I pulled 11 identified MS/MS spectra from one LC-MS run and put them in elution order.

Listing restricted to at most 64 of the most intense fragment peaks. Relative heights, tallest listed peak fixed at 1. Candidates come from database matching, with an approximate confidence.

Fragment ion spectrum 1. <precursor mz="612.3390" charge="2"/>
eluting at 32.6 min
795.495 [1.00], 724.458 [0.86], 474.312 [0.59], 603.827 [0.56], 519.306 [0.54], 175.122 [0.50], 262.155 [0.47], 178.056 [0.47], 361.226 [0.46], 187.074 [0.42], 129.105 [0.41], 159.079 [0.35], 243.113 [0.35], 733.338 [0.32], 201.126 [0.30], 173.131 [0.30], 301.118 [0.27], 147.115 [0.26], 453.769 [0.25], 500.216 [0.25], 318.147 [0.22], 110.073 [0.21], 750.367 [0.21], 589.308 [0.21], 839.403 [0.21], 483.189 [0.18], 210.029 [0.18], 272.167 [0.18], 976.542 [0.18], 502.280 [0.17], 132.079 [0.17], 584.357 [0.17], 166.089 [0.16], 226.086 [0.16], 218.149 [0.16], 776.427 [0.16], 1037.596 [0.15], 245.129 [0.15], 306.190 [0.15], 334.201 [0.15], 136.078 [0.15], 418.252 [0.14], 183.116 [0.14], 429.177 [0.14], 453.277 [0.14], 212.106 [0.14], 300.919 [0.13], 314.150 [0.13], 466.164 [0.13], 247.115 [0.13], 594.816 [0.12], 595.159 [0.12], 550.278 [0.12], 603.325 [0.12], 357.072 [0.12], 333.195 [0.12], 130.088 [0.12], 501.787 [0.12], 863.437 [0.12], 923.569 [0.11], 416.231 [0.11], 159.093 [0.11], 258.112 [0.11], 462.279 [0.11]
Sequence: GENQAIHIVSR (prob. 0.99)
Precursor mass error: +17.6 ppm
Fragment ions: 110.073 -> H immonium | 159.079 -> a2 | 175.122 -> y1 | 187.074 -> b2 | 243.113 -> internal NQ | 245.129 -> y2-NH3 | 262.155 -> y2 | 301.118 -> b3 | 306.190 -> y5^2+ | 314.150 -> internal NQA | 361.226 -> y3 | 429.177 -> b4 | 453.277 -> y8-H2O^2+ | 453.769 -> y8-NH3^2+ | 462.279 -> y8^2+ | 474.312 -> y4 | 483.189 -> b5-NH3 | 500.216 -> b5 | 519.306 -> y9^2+ | 603.325 -> p-H2O^2+ | 603.827 -> p-NH3^2+ | 724.458 -> y6 | 733.338 -> b7-NH3 | 750.367 -> b7 | 795.495 -> y7 | 863.437 -> b8 | 923.569 -> y8 | 1037.596 -> y9

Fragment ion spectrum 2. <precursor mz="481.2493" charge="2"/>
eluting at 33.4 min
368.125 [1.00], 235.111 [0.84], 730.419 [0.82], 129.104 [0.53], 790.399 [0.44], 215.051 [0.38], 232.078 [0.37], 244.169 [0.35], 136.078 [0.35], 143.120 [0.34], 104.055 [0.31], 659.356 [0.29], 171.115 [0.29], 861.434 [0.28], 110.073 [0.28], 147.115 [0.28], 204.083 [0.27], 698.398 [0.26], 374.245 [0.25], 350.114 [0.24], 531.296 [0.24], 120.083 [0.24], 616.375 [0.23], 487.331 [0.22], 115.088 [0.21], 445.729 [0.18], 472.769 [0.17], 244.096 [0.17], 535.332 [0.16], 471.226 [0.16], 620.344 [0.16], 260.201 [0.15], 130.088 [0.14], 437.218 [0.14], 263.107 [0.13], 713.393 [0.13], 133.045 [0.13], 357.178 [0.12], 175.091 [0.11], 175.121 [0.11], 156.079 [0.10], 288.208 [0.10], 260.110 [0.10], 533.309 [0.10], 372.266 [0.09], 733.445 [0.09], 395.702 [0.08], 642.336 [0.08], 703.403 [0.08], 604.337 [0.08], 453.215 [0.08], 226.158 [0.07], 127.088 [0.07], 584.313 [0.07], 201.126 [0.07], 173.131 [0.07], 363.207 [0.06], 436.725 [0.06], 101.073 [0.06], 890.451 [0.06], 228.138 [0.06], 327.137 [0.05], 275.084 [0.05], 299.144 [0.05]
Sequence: AC(cam)NELNIK (prob. 0.99)
Precursor mass error: +14.7 ppm
Fragment ions: 129.104 -> y1-H2O | 130.088 -> y1-NH3 | 133.045 -> C(cam) immonium | 147.115 -> y1 | 204.083 -> a2 | 232.078 -> b2 | 244.169 -> y4^2+ | 260.201 -> y2 | 374.245 -> y3 | 436.725 -> y7-H2O^2+ | 437.218 -> y7-NH3^2+ | 445.729 -> y7^2+ | 471.226 -> internal NELN | 487.331 -> y4 | 616.375 -> y5 | 713.393 -> y6-NH3 | 730.419 -> y6 | 890.451 -> y7

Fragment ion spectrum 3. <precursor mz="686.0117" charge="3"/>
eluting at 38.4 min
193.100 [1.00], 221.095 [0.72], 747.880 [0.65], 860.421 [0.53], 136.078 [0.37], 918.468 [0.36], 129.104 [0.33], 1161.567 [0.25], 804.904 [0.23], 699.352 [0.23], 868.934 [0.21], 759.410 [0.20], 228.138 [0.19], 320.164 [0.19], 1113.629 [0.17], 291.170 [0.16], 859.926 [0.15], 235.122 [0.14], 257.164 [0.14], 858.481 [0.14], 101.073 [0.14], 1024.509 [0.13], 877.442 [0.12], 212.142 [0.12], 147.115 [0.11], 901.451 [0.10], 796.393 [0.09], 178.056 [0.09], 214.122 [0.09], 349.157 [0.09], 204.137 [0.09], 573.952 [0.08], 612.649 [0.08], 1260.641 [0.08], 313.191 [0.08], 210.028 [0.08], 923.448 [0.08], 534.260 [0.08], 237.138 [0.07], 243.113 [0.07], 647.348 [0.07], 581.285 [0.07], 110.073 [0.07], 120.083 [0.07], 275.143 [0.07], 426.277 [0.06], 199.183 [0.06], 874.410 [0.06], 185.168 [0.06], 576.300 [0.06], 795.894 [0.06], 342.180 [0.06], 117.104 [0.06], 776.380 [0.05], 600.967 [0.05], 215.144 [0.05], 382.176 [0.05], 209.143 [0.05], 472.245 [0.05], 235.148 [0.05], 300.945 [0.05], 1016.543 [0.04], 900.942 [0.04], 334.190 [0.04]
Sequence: GYVQNPHVHFTELNESGK (prob. 0.99)
Precursor mass error: +15.7 ppm
Fragment ions: 101.073 -> Q immonium | 110.073 -> H immonium | 120.083 -> F immonium | 129.104 -> y1-H2O | 136.078 -> Y immonium | 147.115 -> y1 | 193.100 -> a2 | 204.137 -> y2 | 209.143 -> internal HV-CO | 221.095 -> b2 | 228.138 -> internal VQ | 235.122 -> internal PH | 237.138 -> internal HV | 243.113 -> internal QN | 291.170 -> y3 | 320.164 -> b3 | 334.190 -> internal PHV | 342.180 -> internal VQN | 534.260 -> y5 | 581.285 -> y10^2+ | 612.649 -> y16^3+ | 647.348 -> y6 | 699.352 -> y12^2+ | 747.880 -> y13^2+ | 795.894 -> y14-H2O^2+ | 796.393 -> y14-NH3^2+ | 804.904 -> y14^2+ | 859.926 -> y15-H2O^2+ | 860.421 -> y15-NH3^2+ | 868.934 -> y15^2+ | 877.442 -> y8 | 918.468 -> y16^2+ | 1024.509 -> y9 | 1161.567 -> y10 | 1260.641 -> y11

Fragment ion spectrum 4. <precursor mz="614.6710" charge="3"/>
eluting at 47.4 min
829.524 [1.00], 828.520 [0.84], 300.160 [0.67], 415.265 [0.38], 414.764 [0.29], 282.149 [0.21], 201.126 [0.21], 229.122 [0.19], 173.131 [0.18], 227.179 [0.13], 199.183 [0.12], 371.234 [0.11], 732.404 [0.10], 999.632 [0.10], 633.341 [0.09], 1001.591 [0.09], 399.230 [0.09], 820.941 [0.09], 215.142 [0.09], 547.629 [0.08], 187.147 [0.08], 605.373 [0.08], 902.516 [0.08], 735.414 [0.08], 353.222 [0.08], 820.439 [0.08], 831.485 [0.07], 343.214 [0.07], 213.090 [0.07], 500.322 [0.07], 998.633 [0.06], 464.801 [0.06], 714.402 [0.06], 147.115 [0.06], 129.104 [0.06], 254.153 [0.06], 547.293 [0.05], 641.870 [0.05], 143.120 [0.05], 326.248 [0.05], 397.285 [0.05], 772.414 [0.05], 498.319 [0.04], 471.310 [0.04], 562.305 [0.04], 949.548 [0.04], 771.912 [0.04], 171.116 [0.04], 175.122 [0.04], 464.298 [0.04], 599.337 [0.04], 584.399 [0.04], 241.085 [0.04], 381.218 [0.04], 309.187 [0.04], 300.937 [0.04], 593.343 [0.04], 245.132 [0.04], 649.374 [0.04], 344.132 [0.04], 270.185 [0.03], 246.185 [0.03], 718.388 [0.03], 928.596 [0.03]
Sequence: EEITSPHVTLPYSIQK (prob. 0.90)
Precursor mass error: +18.5 ppm
Fragment ions: 129.104 -> y1-H2O | 147.115 -> y1 | 241.085 -> b2-H2O | 371.234 -> y3-NH3 | 593.343 -> y10^2+ | 641.870 -> y11^2+ | 718.388 -> y6-NH3 | 735.414 -> y6 | 949.548 -> y8
Probable second peptide in the scan: EVAVPFLKPAR, charge 2, m/z 613.88; its peaks: 175.122 -> y1 | 229.122 -> b2 | 300.160 -> b3 | 343.214 -> y3 | 399.230 -> b4 | 471.310 -> y4 | 584.399 -> y5 | 828.520 -> y7 | 998.633 -> y9

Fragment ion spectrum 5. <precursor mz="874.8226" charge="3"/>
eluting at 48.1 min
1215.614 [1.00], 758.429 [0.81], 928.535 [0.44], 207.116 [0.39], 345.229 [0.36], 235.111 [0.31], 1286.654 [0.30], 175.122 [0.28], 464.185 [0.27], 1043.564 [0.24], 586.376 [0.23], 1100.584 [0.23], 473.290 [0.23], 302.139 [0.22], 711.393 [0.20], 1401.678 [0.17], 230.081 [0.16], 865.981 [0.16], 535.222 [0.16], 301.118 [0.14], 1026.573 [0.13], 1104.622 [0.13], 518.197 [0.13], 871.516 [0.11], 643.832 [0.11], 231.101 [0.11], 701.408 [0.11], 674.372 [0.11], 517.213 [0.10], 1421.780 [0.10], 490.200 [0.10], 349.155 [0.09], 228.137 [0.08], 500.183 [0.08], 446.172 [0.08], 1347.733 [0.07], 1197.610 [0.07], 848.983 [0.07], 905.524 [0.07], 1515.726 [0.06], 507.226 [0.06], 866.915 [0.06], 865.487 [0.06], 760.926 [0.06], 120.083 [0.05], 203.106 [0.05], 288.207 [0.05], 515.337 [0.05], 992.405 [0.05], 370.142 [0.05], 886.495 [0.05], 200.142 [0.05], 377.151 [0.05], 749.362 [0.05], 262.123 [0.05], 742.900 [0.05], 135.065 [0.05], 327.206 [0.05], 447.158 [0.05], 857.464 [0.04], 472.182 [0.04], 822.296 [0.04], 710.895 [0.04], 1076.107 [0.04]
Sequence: TEALGVNQIVLHPGAHVGAGADVGIAR (prob. 0.90)
Precursor mass error: +16.1 ppm
Fragment ions: 175.122 -> y1 | 203.106 -> a2 | 228.137 -> internal VGA | 231.101 -> b2 | 302.139 -> b3 | 515.337 -> y5 | 674.372 -> y15^2+ | 701.408 -> y7 | 742.900 -> y16^2+ | 758.429 -> y8 | 848.983 -> y18^2+ | 886.495 -> y10 | 905.524 -> y19^2+ | 1026.573 -> y21^2+ | 1076.107 -> y22^2+ | 1104.622 -> y23^2+ | 1347.733 -> y15

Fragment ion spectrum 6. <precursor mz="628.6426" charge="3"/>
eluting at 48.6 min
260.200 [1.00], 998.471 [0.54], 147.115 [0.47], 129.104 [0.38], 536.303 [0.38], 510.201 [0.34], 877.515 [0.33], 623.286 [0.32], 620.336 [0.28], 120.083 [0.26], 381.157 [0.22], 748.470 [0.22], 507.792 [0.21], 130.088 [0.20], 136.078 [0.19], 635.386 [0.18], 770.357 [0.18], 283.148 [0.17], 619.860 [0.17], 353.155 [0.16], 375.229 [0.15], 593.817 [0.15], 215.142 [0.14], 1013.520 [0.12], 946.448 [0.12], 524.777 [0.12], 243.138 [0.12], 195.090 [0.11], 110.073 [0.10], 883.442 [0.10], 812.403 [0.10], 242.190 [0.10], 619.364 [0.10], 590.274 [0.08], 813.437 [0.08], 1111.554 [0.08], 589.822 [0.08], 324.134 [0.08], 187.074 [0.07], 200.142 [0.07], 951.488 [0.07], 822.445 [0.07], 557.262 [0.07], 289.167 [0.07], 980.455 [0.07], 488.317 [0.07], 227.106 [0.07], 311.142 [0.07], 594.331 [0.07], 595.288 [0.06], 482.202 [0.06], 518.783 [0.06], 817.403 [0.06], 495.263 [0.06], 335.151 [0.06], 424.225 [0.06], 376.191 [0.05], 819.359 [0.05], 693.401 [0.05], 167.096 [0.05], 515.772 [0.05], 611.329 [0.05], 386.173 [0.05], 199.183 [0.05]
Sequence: QMKDADFPEEVVNAYK (prob. 0.90)
Precursor mass error: +15.3 ppm
Fragment ions: 120.083 -> F immonium | 129.104 -> y1-H2O | 130.088 -> y1-NH3 | 136.078 -> Y immonium | 147.115 -> y1 | 495.263 -> y4 | 515.772 -> y9-H2O^2+ | 524.777 -> y9^2+ | 594.331 -> y5 | 693.401 -> y6 | 822.445 -> y7 | 951.488 -> y8

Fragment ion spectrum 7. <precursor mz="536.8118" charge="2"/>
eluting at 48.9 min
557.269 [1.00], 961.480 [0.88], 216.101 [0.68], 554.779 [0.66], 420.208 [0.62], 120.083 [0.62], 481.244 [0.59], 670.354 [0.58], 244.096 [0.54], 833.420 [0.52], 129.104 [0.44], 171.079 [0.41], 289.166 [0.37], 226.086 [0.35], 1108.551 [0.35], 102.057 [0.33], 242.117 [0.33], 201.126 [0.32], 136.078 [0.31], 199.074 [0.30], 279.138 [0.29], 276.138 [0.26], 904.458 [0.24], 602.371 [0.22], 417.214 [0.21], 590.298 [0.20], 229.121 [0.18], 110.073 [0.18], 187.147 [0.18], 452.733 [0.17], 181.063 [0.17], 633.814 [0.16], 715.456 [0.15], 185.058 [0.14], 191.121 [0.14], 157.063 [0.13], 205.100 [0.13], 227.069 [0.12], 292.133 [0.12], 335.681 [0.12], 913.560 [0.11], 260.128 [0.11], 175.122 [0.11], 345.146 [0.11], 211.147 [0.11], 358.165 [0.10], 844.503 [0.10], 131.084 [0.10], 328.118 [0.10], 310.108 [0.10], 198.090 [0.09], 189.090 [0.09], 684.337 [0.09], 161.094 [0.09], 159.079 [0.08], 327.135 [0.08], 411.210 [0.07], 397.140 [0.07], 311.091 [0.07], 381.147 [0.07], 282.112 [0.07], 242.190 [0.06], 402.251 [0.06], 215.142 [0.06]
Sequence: DLEITVINR (prob. 0.90)
Precursor mass error: +15.5 ppm
Fragment ions: 102.057 -> E immonium | 175.122 -> y1 | 201.126 -> a2 | 229.121 -> b2 | 289.166 -> y2 | 358.165 -> b3 | 402.251 -> y3 | 602.371 -> y5 | 715.456 -> y6 | 844.503 -> y7
Probable second peptide in the scan: NETSAFGAYLHMGGR, charge 3, m/z 537.59; its peaks: 244.096 -> b2 | 345.146 -> b3 | 420.208 -> y4 | 557.269 -> y5 | 670.354 -> y6 | 833.420 -> y7 | 904.458 -> y8 | 961.480 -> y9 | 1108.551 -> y10

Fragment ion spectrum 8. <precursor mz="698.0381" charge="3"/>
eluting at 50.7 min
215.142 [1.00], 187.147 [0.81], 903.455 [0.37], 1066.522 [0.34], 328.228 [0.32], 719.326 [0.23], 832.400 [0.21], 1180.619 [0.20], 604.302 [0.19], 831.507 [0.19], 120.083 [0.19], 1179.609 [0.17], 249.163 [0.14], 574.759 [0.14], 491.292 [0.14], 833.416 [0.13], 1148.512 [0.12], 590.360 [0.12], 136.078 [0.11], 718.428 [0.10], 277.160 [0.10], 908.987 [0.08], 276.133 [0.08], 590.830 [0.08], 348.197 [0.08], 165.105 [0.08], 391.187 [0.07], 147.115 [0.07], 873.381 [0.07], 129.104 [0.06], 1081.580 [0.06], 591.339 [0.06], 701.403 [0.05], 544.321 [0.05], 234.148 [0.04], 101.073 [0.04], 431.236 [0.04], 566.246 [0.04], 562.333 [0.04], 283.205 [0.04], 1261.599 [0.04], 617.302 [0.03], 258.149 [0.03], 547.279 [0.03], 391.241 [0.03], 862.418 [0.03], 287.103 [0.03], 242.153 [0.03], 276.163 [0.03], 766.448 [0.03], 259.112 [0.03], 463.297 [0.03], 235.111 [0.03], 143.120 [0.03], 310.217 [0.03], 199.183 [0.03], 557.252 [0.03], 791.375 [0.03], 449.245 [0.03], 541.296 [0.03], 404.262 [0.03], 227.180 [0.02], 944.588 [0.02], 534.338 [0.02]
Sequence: FQSDREVGNDILQVSGLSK (prob. 0.90)
Precursor mass error: +15.7 ppm
Fragment ions: 101.073 -> Q immonium | 120.083 -> F immonium | 129.104 -> y1-H2O | 147.115 -> y1 | 234.148 -> y2 | 259.112 -> b2-NH3 | 491.292 -> y5 | 566.246 -> b10-NH3^2+ | 574.759 -> b10^2+ | 590.360 -> y6 | 831.507 -> y8 | 862.418 -> b7 | 908.987 -> y17^2+ | 944.588 -> y9 | 1148.512 -> b10 | 1261.599 -> b11
Probable second peptide in the scan: TLLYAINGGVDEK, charge 2, m/z 696.88; its peaks: 215.142 -> b2 | 328.228 -> b3 | 391.187 -> y3 | 547.279 -> y5 | 562.333 -> b5 | 604.302 -> y6

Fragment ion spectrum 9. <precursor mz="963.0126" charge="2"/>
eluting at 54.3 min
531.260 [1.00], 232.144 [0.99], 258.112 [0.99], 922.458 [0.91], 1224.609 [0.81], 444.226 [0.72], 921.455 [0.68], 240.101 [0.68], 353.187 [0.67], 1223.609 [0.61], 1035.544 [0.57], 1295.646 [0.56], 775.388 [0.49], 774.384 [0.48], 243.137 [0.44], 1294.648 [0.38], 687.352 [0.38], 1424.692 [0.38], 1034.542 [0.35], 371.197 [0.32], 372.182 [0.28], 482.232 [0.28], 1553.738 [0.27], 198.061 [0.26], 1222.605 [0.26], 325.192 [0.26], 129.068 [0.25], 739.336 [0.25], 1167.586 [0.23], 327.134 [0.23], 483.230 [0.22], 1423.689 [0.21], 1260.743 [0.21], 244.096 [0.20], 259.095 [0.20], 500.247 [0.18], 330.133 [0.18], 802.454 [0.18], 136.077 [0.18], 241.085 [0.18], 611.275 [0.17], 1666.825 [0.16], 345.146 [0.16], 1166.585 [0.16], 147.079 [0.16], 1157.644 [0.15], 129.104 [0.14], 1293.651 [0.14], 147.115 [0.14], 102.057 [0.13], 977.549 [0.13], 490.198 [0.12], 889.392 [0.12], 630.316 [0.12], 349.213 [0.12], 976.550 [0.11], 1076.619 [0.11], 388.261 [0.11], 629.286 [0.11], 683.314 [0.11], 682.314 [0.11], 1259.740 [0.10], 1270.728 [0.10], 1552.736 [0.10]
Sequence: DQTYFLNQLSQAQLQK (prob. 0.90)
Precursor mass error: +21.6 ppm
Fragment ions: 129.104 -> y1-H2O | 136.077 -> Y immonium | 147.115 -> y1 | 244.096 -> b2 | 327.134 -> b3-H2O | 345.146 -> b3 | 388.261 -> y3 | 490.198 -> b4-H2O | 802.454 -> y7 | 1157.644 -> y10 | 1270.728 -> y11
Probable second peptide in the scan: EQLEEAGMIFSGVSPDGR, charge 2, m/z 961.46; its peaks: 232.144 -> y2 | 258.112 -> b2 | 371.197 -> b3 | 444.226 -> y4 | 531.260 -> y5 | 629.286 -> b5 | 687.352 -> y7 | 774.384 -> y8 | 921.455 -> y9 | 1034.542 -> y10 | 1222.605 -> y12 | 1293.651 -> y13

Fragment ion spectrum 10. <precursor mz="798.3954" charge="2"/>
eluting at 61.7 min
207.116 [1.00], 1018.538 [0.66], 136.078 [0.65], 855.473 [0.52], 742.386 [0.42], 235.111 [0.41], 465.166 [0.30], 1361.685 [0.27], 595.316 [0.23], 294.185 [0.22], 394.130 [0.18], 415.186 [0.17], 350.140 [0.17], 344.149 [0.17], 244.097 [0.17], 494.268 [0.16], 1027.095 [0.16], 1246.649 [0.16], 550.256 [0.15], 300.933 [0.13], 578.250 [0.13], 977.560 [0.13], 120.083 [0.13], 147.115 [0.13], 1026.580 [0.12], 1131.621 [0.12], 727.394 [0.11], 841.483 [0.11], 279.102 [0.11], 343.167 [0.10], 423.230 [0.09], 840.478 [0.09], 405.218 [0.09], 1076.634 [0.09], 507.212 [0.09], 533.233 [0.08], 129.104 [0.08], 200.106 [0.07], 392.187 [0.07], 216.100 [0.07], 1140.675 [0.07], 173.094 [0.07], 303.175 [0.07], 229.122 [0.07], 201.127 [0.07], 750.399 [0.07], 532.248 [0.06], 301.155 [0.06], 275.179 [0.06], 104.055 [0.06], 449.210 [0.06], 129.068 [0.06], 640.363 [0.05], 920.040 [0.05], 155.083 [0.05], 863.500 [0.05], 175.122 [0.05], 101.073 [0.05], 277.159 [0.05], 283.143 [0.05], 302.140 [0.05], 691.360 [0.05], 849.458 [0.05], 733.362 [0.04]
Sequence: AYDDLYLFTAEFK (prob. 0.99)
Precursor mass error: +13.0 ppm
Fragment ions: 120.083 -> F immonium | 129.104 -> y1-H2O | 136.078 -> Y immonium | 147.115 -> y1 | 155.083 -> internal TA-H2O | 173.094 -> internal TA | 201.127 -> internal DL-CO | 207.116 -> a2 | 229.122 -> internal DL | 235.111 -> b2 | 277.159 -> y2-NH3 | 279.102 -> internal YD | 294.185 -> y2 | 302.140 -> internal TAE | 344.149 -> internal DDL | 350.140 -> b3 | 392.187 -> internal DLY | 394.130 -> internal YDD | 405.218 -> y3-H2O | 423.230 -> y3 | 449.210 -> internal FTAE | 465.166 -> b4 | 494.268 -> y4 | 507.212 -> internal YDDL | 550.256 -> a5 | 578.250 -> b5 | 595.316 -> y5 | 742.386 -> y6 | 855.473 -> y7 | 1018.538 -> y8 | 1131.621 -> y9 | 1246.649 -> y10 | 1361.685 -> y11

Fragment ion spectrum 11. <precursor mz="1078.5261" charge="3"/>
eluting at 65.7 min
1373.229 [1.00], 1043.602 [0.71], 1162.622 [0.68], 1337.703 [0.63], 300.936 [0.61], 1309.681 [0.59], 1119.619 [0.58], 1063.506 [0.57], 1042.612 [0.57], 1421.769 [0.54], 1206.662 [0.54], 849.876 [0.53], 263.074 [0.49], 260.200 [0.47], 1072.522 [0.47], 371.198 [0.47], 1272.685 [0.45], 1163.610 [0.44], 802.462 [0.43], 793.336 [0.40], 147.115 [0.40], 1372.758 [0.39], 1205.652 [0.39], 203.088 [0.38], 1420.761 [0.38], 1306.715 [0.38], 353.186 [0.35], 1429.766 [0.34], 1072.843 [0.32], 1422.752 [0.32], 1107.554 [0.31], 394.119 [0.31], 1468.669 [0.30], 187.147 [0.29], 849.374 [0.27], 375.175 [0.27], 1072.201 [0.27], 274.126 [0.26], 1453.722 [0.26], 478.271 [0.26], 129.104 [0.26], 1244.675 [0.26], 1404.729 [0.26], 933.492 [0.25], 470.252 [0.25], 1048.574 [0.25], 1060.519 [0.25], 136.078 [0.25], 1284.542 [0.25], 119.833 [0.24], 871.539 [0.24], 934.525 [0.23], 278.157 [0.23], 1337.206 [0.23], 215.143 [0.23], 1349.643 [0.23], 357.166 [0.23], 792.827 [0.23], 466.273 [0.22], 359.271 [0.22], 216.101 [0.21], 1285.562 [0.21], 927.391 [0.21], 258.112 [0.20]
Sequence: YREAYEDLEDIADGC(cam)QSVANTLETIVMK (prob. 0.90)
Precursor mass error: +20.4 ppm
Fragment ions: 129.104 -> y1-H2O | 136.078 -> Y immonium | 147.115 -> y1 | 278.157 -> y2 | 927.391 -> b7 | 934.525 -> y8 | 1048.574 -> y9 | 1072.522 -> p-H2O^3+ | 1072.843 -> p-NH3^3+ | 1119.619 -> y10 | 1284.542 -> b10 | 1468.669 -> b12

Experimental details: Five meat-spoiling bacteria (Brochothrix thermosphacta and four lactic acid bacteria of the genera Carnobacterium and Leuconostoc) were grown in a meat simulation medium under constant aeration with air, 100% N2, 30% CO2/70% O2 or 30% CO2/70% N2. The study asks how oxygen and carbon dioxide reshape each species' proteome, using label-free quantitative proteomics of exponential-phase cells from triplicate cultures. The digestion used trypsin. Instrument = Q Exactive HF-X; fragmentation = HCD.